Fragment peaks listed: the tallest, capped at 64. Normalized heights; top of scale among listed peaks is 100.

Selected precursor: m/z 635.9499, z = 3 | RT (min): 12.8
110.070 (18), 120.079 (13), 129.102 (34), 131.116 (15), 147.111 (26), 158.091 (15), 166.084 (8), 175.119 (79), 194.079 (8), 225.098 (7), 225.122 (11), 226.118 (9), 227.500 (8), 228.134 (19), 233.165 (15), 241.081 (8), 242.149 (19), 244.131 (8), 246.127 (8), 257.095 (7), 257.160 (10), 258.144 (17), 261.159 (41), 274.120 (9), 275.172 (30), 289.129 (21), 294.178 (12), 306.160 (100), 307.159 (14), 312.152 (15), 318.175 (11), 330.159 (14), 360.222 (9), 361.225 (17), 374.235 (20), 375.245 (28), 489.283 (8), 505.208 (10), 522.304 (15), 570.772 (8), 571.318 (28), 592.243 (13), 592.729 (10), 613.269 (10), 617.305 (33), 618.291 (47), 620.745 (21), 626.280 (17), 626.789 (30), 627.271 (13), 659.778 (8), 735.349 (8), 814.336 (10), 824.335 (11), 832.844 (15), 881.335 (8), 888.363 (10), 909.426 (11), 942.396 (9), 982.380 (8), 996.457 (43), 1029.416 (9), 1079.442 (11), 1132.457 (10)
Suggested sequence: LQEAEQQHQSDC[Carbamidomethyl]SAFK (prob. 0.90)
PTMs: carbamidomethylation on C12 | Theoretical neutral mass: 1904.8323 Da | Matched intensity: 18% | Measured neutral mass: 1904.828 Da | Order taken from the database: L1-Q2, E3-Q7, S10-A14
Explained peaks:
immonium H	110.070
immonium F	120.079
y1-H2O+	129.102
y1+	147.111
b2-NH3+	225.122
b2+	242.149
y2+	294.178
y11-NH3++	659.778
y7+	814.336
y14-NH3++	824.335
y14++	832.844
y15-NH3++	888.363
y8+	942.396
y9+	1079.442

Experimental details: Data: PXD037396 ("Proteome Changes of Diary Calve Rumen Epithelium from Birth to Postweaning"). Species: Bos taurus. Conditions of this sample: strain: Holstein; material: rumen epithelium. Peptides were produced with trypsin as the protease. Instrument and fragmentation method: Q Exactive HF, HCD.